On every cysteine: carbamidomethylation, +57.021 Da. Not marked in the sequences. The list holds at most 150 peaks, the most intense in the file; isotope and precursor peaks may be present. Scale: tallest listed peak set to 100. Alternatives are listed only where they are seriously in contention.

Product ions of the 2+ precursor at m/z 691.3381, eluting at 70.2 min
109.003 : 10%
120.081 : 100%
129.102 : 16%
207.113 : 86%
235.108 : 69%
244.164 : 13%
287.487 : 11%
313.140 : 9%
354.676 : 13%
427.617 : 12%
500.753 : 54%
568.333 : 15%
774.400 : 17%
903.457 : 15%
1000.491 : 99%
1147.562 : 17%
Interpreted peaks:
774.400 y(5)
903.457 y(6)
1000.491 y(7)
500.753 y(7) 2+
1147.562 y(8)
235.108 b(2)
207.113 a(2)
120.081 imm F
Suggested sequence: SFFPENWLWR
Confidence in the match: fairly confident
Also possible: none
PTMs: none
Formula: C69H88N16O15
Precursor mass error: +0.1 ppm
Matched intensity: 82%
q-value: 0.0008
Measured neutral mass: 1380.662 Da
Order not shown by the fragments: S1-F2, N6-R10

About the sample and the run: Origin (species): Homo sapiens. The enzyme used for digestion was trypsin. Which instrument? Q Exactive HF.